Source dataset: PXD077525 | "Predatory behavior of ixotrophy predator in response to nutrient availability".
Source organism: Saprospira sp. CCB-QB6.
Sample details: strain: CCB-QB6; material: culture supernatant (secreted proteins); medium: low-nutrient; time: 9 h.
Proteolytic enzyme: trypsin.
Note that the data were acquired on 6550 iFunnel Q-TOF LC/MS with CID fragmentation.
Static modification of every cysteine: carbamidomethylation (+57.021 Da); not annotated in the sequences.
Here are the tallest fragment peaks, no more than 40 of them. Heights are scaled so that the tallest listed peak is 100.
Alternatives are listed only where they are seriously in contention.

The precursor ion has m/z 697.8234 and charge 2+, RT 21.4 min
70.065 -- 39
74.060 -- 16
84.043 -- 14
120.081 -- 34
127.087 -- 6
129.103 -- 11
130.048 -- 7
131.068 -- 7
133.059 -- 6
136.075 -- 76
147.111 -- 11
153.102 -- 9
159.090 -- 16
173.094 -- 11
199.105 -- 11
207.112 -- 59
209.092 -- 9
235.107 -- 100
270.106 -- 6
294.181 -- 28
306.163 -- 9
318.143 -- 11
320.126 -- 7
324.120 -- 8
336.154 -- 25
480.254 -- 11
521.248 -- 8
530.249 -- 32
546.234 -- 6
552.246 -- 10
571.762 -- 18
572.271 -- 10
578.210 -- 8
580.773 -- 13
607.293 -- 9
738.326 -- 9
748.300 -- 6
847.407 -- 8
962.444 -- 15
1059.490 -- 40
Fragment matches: 147.111 y1 | 294.181 y2 | 847.407 y6 | 962.444 y7 | 1059.490 y8 | 530.249 y8++ | 580.773 y9++ | 235.107 b2 | 336.154 b3 | 129.103 y1-H2O | 571.762 y9-H2O++ | 318.143 b3-H2O | 207.112 a2 | 173.094 internal AT | 199.105 internal TP | 270.106 internal PN[Deamidated]G | 320.126 internal N[Deamidated]GF | 70.065 P immonium | 74.060 T immonium | 120.081 F immonium | 136.075 Y immonium | 159.090 W immonium
Proposed peptides:
* YATPN[Deamidated]GFYWFK	0.99
Molecular formula: C71H87N13O17 | Cleavages seen: 6 of 10 | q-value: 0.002 | Stretches of unproven order: Y1-A2, G6-W9